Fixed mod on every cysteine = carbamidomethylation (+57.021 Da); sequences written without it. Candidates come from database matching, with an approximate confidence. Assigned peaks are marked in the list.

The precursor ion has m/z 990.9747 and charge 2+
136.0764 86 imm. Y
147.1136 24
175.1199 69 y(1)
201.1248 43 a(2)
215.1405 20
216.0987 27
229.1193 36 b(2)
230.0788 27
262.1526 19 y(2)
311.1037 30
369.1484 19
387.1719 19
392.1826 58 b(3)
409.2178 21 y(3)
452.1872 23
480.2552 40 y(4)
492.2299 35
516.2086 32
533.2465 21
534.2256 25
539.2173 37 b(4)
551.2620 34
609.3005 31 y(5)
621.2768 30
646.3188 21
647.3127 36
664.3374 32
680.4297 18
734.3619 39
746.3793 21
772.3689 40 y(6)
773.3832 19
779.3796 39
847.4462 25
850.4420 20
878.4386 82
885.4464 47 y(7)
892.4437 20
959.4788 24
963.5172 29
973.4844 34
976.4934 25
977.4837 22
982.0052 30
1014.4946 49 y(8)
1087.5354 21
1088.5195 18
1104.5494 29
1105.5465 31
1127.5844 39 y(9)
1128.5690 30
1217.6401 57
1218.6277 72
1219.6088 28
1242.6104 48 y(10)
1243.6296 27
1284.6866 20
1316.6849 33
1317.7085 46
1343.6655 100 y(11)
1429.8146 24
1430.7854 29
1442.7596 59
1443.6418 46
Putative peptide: DLYM(ox)VTDLELYEAFSR - 99%
Chemical formula: C89H133N19O30S | Intensity explained: 34% | Bonds covered: 14 of 15 | Taxon: Homo sapiens | Observed mass: 1979.935 Da

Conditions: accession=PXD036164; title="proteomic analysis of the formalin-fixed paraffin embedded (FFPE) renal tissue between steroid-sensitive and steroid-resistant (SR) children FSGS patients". Biological source: Homo sapiens. Conditions of this sample: material: kidney biopsy, formalin-fixed paraffin-embedded; clinical group: focal segmental glomerulosclerosis (children). Digestion: trypsin. Instrument = Q Exactive HF; fragmentation = HCD.